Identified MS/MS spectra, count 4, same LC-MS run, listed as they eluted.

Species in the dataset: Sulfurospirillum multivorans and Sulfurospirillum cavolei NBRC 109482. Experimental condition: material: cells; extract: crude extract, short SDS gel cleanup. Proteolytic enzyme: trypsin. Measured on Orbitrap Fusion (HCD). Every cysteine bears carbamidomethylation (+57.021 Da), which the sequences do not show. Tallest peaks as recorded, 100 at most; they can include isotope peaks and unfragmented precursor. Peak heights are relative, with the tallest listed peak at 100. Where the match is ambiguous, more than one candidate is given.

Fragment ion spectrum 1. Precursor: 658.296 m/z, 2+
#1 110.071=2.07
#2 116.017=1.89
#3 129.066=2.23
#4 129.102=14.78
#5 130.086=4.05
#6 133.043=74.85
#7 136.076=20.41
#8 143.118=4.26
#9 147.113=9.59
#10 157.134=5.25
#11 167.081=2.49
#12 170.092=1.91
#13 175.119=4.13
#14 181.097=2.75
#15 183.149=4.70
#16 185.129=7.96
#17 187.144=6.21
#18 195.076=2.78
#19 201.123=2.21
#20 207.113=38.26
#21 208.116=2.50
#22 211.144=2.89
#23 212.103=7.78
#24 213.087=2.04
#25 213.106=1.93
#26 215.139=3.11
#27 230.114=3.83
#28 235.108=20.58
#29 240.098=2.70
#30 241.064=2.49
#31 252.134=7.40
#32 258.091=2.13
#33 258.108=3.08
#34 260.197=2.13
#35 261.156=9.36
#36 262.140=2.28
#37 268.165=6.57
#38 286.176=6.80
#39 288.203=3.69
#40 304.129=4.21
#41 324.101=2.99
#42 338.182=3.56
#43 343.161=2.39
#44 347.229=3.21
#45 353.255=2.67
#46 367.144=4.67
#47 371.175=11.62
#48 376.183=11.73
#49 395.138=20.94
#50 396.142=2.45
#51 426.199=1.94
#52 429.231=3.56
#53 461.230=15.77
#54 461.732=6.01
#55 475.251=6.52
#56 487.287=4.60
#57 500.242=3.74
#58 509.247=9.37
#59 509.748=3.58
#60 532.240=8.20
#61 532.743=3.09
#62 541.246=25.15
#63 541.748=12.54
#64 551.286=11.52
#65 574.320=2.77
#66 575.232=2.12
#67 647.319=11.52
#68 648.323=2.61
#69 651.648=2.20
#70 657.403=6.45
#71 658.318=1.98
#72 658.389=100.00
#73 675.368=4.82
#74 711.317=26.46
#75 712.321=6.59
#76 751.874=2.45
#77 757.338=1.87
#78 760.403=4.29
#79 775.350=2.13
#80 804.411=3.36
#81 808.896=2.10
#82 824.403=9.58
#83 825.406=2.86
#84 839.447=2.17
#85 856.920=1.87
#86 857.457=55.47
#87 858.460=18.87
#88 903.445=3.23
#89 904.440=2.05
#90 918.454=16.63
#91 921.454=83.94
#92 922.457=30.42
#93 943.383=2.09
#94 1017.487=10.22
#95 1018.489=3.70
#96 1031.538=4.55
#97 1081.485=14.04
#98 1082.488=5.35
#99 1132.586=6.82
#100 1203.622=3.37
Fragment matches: {"147.113": "y1+", "260.197": "y2+", "347.229": "y3+", "551.286": "y5+", "711.317": "y6+", "824.403": "y7+", "921.454": "y8+", "461.230": "y8++", "1081.485": "y9+", "541.246": "y9++", "235.108": "b2+", "395.138": "b3+", "129.102": "y1-H2O+", "130.086": "y1-NH3+", "487.287": "y5-CH4SO+", "647.319": "y6-CH4SO+", "760.403": "y7-CH4SO+", "857.457": "y8-CH4SO+", "903.445": "y8-H2O+", "429.231": "y8-CH4SO++", "1017.487": "y9-CH4SO+", "509.247": "y9-CH4SO++", "532.240": "y9-H2O++", "207.113": "a2+", "367.144": "a3+", "183.149": "internal-PI-CO", "201.123": "internal-SL", "211.144": "internal-PI", "258.091": "internal-CP", "324.101": "internal-YC", "371.175": "internal-CPI", "575.232": "internal-PICGM[+15.9949]", "133.043": "Imm-C(cam)", "136.076": "Imm-Y", "208.116": "a2+ isotope", "396.142": "b3+ isotope", "461.732": "y8++ isotope", "509.748": "y9-CH4SO++ isotope", "532.743": "y9-H2O++ isotope", "541.748": "y9++ isotope", "648.323": "y6-CH4SO+ isotope", "712.321": "y6+ isotope", "825.406": "y7+ isotope", "858.460": "y8-CH4SO+ isotope", "904.440": "y8-H2O+ isotope", "922.457": "y8+ isotope", "1018.489": "y9-CH4SO+ isotope", "1082.488": "y9+ isotope"}
Proposed sequence: AYCPICGM[+15.9949]SLK 99%
Calculated mass: 1314.5771 Da; Explained intensity: 67%; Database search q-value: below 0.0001; Order not shown by the fragments: A1-Y2, G7-M8

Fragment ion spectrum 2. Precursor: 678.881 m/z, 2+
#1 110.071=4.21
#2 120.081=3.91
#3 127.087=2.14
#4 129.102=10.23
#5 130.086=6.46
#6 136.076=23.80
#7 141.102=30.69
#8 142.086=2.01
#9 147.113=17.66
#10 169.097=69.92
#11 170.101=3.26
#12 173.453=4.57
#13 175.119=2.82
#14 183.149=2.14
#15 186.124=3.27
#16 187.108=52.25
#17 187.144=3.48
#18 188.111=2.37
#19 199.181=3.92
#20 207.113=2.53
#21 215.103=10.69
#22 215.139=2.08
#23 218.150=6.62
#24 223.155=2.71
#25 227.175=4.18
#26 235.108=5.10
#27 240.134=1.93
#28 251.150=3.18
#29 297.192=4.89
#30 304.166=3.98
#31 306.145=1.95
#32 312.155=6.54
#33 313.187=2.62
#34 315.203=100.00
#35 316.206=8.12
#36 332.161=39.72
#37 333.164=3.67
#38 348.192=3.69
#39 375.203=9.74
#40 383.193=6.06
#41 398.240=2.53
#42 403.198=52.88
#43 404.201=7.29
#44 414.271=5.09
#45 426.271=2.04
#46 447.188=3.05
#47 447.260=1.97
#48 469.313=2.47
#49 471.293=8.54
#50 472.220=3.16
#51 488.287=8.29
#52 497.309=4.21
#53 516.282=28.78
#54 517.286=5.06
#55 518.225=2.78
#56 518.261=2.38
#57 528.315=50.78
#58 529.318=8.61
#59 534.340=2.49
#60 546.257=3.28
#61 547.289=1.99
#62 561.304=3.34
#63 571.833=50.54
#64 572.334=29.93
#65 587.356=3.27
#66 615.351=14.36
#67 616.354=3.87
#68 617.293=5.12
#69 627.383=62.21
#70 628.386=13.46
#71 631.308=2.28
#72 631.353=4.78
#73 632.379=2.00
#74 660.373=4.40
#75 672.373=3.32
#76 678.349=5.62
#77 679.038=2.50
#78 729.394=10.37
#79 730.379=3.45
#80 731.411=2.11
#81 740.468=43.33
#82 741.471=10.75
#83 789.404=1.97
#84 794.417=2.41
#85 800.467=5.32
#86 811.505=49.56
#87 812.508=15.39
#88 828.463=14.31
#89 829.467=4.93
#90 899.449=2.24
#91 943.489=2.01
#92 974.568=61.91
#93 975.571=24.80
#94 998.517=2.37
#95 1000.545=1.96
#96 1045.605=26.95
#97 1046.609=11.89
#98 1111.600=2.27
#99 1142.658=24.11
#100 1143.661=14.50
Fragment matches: {"147.113": "y1+", "218.150": "y2+", "315.203": "y3+", "414.271": "y4+", "471.293": "y5+", "528.315": "y6+", "627.383": "y7+", "740.468": "y8+", "811.505": "y9+", "974.568": "y10+", "1045.605": "y11+", "1142.658": "y12+", "571.833": "y12++", "215.103": "b2+", "312.155": "b3+", "383.193": "b4+", "546.257": "b5+", "617.293": "b6+", "730.379": "b7+", "943.489": "b10+", "129.102": "y1-H2O+", "130.086": "y1-NH3+", "297.192": "y3-H2O+", "187.108": "a2+", "518.261": "a5+", "141.102": "internal-PA-CO", "169.097": "internal-PA", "207.113": "internal-AY-CO", "235.108": "internal-AY", "306.145": "internal-AYA", "313.187": "internal-VGGV", "332.161": "internal-PAY", "348.192": "internal-YAI", "403.198": "internal-PAYA", "447.260": "internal-YAIV", "516.282": "internal-PAYAI", "615.351": "internal-PAYAIV", "136.076": "Imm-Y", "170.101": "internal-PA isotope", "188.111": "a2+ isotope", "316.206": "y3+ isotope", "333.164": "internal-PAY isotope", "404.201": "internal-PAYA isotope", "517.286": "internal-PAYAI isotope", "529.318": "y6+ isotope", "572.334": "y12++ isotope", "616.354": "internal-PAYAIV isotope", "628.386": "y7+ isotope", "741.471": "y8+ isotope", "812.508": "y9+ isotope", "975.571": "y10+ isotope", "1046.609": "y11+ isotope", "1143.661": "y12+ isotope"}
Proposed sequence: DVPAYAIVGGVPAK 99%
Calculated mass: 1355.7449 Da; Explained intensity: 86%; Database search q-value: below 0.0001; From protein: Acetyltransferase (SMUL_3186, A0AA86E429); Position in protein: 122-135; Order not shown by the fragments: D1-V2

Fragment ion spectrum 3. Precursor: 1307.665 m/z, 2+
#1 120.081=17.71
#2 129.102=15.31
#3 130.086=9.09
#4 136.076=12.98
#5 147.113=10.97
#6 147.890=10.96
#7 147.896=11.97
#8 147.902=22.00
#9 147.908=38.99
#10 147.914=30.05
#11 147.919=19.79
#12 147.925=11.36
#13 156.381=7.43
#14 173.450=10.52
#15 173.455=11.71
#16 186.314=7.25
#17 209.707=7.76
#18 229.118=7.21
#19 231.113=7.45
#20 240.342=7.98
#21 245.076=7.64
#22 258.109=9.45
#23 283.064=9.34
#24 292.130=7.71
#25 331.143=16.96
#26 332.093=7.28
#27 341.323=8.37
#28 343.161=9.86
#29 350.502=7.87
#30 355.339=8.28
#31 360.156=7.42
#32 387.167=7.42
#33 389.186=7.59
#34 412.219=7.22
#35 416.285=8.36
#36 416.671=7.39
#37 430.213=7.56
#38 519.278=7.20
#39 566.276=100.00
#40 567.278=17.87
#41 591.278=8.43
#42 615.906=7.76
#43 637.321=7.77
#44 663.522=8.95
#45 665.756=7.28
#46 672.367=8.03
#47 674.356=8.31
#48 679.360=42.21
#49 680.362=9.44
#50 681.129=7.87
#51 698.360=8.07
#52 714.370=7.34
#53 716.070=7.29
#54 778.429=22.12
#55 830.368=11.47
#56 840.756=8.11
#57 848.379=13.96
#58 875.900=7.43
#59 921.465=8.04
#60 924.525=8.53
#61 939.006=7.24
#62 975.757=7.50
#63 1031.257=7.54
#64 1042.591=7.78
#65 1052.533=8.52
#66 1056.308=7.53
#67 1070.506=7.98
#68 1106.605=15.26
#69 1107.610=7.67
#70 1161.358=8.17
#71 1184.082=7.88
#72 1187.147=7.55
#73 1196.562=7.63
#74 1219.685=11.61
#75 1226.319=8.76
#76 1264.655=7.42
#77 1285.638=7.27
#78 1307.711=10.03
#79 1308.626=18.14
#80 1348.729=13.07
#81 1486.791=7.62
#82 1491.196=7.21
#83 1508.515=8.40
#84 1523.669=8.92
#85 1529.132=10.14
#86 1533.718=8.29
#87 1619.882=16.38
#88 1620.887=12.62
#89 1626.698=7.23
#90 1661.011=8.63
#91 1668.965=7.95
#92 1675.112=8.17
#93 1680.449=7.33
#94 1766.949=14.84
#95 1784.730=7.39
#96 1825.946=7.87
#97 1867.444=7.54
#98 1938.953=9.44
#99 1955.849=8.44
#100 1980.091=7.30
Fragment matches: {"566.276": "y4+", "679.360": "y5+", "778.429": "y6+", "1106.605": "y9+", "1219.685": "y10+", "1348.729": "y11+", "1619.882": "y14+", "1766.949": "y15+", "258.109": "b2+", "848.379": "b7+", "387.167": "b3-H2O+", "830.368": "b7-H2O+", "120.081": "Imm-F", "136.076": "Imm-Y", "567.278": "y4+ isotope", "680.362": "y5+ isotope", "1107.610": "y9+ isotope", "1620.887": "y14+ isotope"}
Proposed sequence: EQFETNVFGTLELTNLVLPYMR 90%
Calculated mass: 2613.3149 Da; Explained intensity: 31%; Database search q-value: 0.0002; From protein: NAD(P)-dependent oxidoreductase YbbO-like (SMUL_2980, A0AA86AR39); Position in protein: 100-121; Order not shown by the fragments: E1-Q2, F3-V7, G9-L11, T14-L16, P19-R22

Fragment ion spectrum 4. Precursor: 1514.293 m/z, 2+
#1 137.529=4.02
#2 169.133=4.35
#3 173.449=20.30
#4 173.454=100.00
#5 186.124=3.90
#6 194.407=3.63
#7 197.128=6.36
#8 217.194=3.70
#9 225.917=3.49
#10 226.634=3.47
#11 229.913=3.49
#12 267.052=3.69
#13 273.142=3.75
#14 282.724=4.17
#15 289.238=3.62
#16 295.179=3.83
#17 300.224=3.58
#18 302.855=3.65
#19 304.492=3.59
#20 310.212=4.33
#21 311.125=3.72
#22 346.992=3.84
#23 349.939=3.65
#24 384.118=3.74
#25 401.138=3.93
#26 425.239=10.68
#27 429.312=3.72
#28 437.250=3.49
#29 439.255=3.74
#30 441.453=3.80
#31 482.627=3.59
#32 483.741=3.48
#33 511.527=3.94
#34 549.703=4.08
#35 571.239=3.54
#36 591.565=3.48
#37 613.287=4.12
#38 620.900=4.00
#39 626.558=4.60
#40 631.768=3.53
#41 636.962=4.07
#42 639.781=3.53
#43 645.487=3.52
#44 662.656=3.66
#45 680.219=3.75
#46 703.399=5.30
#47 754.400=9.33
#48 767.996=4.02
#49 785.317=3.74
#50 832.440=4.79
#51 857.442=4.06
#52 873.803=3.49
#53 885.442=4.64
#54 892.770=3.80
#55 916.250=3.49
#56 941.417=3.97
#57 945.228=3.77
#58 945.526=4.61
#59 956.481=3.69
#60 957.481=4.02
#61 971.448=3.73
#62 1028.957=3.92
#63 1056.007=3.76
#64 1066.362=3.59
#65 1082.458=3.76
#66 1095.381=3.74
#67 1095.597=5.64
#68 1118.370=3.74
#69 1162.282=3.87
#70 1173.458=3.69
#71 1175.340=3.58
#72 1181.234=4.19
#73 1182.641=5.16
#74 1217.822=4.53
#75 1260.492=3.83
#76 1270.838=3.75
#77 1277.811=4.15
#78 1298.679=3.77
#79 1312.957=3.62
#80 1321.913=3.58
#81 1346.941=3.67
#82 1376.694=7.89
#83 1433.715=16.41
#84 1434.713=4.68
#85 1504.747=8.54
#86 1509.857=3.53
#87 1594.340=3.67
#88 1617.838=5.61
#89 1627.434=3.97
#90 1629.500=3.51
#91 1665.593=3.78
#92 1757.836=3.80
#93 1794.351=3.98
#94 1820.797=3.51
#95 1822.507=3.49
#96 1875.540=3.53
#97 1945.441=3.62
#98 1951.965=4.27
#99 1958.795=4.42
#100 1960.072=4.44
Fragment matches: {"703.399": "y7+", "832.440": "y8+", "945.526": "y9+", "1376.694": "y13+", "1433.715": "y14+", "1504.747": "y15+", "1617.838": "y16+", "439.255": "b4+", "1095.597": "b10+", "186.124": "y2-H2O+", "857.442": "y17-NH3++", "1434.713": "y14+ isotope"}
Proposed sequence: DLLPVIDSLEMAILAGSNTEIESGELLGK 90%
Calculated mass: 3026.5733 Da; Explained intensity: 14%; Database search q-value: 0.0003; From protein: Protein GrpE (grpE, A0AA86DZU0); Position in protein: 85-113; Order not shown by the fragments: D1-P4, V5-E10, M11-I13, S17-E20, S23-K29